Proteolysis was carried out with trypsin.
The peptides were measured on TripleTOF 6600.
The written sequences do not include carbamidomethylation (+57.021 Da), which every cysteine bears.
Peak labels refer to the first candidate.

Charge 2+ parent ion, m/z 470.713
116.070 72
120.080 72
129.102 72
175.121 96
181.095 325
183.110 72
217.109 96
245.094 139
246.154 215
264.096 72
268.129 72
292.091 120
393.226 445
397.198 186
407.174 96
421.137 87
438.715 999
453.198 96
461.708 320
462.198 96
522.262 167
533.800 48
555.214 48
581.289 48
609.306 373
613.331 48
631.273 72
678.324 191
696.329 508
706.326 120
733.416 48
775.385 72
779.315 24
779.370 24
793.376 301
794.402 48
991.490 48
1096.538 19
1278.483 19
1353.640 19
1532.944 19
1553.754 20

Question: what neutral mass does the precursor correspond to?
Applying (m/z − 1.00728) × 2 yields 939.411 Da.

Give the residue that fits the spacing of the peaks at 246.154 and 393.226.
Subtraction gives 147.072, which matches the residue mass of phenylalanine (F) (147.068).

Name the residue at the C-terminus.
Arginine, R.

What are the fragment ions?
120.080 (imm(F)) | 175.121 (y1) | 181.095 (b2-CH4SO) | 245.094 (b2) | 246.154 (y2) | 268.129 (b3-CH4SO) | 393.226 (y3) | 397.198 (y7(2+)) | 438.715 (precursor-CH4SO(2+)) | 461.708 (precursor-H2O(2+)) | 462.198 (precursor-NH3(2+)) | 522.262 (y4) | 609.306 (y5) | 631.273 (b6-CH4SO) | 678.324 (y6-H2O) | 696.329 (y6) | 775.385 (y7-H2O) | 793.376 (y7)

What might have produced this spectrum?
M[Oxidation]PSSEFAR
Conf.: 99%